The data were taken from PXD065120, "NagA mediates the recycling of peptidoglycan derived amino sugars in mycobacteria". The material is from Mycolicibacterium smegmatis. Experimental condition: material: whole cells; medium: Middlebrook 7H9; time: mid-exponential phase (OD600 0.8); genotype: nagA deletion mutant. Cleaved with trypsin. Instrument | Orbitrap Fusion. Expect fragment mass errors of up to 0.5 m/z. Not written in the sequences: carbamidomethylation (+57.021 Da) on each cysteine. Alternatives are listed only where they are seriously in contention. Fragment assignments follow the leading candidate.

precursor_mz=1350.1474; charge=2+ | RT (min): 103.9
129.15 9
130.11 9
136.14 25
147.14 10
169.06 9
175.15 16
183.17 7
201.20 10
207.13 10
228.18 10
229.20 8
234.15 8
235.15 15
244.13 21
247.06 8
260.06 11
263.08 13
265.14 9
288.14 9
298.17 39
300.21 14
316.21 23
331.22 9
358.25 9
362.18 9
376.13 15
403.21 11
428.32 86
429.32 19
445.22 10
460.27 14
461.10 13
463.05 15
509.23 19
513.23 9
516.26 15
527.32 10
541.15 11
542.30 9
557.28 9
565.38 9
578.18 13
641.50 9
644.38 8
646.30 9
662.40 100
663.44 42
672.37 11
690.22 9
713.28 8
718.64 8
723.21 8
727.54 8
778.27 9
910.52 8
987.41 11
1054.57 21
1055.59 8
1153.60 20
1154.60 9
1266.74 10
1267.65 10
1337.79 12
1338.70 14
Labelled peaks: y1 at 147.14; y3 at 331.22; y4 at 428.32; y5 at 565.38; y6 at 662.40; y9 at 1054.57; y10 at 1153.60; y11 at 1266.74; y12 at 1337.79; b3 at 316.21; b5 at 578.18; y1-H2O at 129.15; y1-NH3 at 130.11; y6-H2O at 644.38; b3-H2O at 298.17; b4-H2O at 445.22; b8-H2O at 987.41; a2 at 175.15; a3 at 288.14; a6 at 713.28; immonium Y at 136.14; y4 iso1 at 429.32; y6 iso1 at 663.44; y9 iso1 at 1055.59; y10 iso1 at 1154.60; y11 iso1 at 1267.65
Likeliest peptide: DSIFDYTYEDIAIVNYDPHPAIK
Chance of being right: 0.99
Modified residues: none
Molecular formula: C125H179N27O40
Mass error: -0.0 ppm
Matched intensity: 57%
Backbone bonds with an ion: 11 of 22
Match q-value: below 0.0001
Measured neutral mass: 2698.280 Da